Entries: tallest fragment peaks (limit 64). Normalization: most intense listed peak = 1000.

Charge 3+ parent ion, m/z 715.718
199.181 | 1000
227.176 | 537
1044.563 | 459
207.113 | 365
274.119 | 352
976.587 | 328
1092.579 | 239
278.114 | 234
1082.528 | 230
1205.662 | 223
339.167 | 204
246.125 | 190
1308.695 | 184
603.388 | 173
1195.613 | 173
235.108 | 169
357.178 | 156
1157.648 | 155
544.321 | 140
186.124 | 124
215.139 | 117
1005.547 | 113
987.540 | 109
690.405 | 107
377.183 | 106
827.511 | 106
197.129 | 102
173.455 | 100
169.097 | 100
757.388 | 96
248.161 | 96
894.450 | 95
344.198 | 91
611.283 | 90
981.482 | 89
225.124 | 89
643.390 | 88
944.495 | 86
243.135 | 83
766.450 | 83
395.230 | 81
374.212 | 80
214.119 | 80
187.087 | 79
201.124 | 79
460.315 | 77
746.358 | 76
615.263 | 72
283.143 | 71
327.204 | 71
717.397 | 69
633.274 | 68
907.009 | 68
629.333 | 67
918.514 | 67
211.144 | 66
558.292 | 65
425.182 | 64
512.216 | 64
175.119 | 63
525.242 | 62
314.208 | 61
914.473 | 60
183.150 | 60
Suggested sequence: LLSFYNVLITSHQAYFTK (prob. 0.99)
Chemical formula: C103H153N23O27
Calculated monoisotopic mass: 2144.1306 Da
Cleavages seen: 12 of 17
Assigned peaks: a(2) (199.181), b(2) (227.176), y(2) (248.161), b(3) (314.208), int. NVL (327.204), int. YNV (377.183), y(3) (395.230), int. FYN (425.182), int. SFYN (512.216), y(4) (558.292), y(5) (629.333), y(6) (757.388), y(7) (894.450), y(8) (981.482), y(9) (1082.528), y(10) (1195.613), y(11) (1308.695)

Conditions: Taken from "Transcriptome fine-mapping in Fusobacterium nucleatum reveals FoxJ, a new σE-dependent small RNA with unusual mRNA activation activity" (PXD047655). Taxonomy: Fusobacterium nucleatum subsp. nucleatum ATCC 23726. The study maps transcript 5' and 3' ends in Fusobacterium nucleatum and characterises FoxJ, a sigma E-dependent small RNA. Proteomics compared cells overexpressing FoxJ from a plasmid with empty-plasmid controls, by analysis of an excised SDS gel band and by label-free total proteome analysis. The sample: strain: ATCC 23726; material: cells; genome: NZ_CP028109.1. The proteins underwent trypsin digestion. Instrument and fragmentation method: Orbitrap Fusion, HCD.